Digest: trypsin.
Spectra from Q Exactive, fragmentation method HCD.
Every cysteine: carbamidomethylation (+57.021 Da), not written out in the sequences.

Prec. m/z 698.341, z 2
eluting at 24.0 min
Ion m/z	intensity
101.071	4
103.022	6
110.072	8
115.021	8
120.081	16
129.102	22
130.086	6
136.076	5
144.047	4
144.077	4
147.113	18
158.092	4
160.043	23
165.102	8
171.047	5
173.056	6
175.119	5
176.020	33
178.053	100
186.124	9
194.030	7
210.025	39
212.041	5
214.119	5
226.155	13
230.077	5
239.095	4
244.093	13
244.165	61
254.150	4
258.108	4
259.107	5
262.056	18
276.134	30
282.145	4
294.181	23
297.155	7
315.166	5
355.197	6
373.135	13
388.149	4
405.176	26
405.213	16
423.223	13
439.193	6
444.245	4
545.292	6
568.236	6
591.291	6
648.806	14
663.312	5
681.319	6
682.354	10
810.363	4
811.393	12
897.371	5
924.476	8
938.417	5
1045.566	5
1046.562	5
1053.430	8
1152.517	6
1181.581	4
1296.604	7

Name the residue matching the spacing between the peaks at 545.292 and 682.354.
That is a gap of 137.062, so it matches histidine (H) (residue mass 137.059).

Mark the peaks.
y1 +K	147.113
y2 +P	244.165
y4 +AE	444.245
y5 +T	545.292
y6 +H	682.354
y7 +E	811.393
y8 +I	924.476
y11 +GAE	1181.581
y11^2	591.291
y12 +N(+0.98)	1296.604
y12^2	648.806
b11	1152.517
y1-H2O	129.102
y1-NH3	130.086
y2-H2O	226.155
y3-H2O	355.197
int. N(+0.98)GA	244.093
int. GAE	258.108
int. N(+0.98)GAE	373.135
int. EHTA	439.193
imm. H	110.072

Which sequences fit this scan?
- VN(+0.98)GAEIEHTAEPK	almost certain, 99%

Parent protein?
VWFD domain-containing protein (A0A1I8H5S9), residues 1881 to 1893; number of other genes with the same peptide: 3.

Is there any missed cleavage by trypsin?
Missed sites: 0.

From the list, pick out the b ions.
b11.

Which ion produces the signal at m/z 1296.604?
The ion at m/z 1296.604 is y12, corresponding to the last 12 residues (NGAEIEHTAEPK), charge 1+.